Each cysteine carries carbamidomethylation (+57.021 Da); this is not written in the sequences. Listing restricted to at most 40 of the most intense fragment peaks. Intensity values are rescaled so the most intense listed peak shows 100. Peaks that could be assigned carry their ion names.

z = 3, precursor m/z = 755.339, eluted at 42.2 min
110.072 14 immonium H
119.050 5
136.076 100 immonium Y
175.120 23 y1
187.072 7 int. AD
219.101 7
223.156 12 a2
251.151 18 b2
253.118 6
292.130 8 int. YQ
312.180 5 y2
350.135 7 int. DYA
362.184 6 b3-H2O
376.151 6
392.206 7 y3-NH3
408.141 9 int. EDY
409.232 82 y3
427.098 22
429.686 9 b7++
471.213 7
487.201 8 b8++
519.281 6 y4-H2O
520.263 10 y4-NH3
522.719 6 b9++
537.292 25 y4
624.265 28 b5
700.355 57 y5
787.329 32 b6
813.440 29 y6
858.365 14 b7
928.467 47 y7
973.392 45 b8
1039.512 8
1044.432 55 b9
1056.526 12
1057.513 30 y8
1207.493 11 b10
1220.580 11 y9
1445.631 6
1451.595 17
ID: HLEEDYADAYQ[Deamidated]DLYQPHR
ID confidence: 0.98
Formula: C100H138N26O35
Monoisotopic mass: 2262.9818 Da
Backbone bonds with an ion: 14 of 17
Protein: Voltage-dependent L-type calcium channel subunit beta-3 (CACNB3, P54284)
Position in protein: 424-441
Organism: Homo sapiens
Precursor neutral mass: 2262.995 Da
Residues the ladder does not order: H1-L2, E3-D5

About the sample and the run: Species: Homo sapiens. The digesting enzyme was trypsin. Fragmentation was carried out by HCD.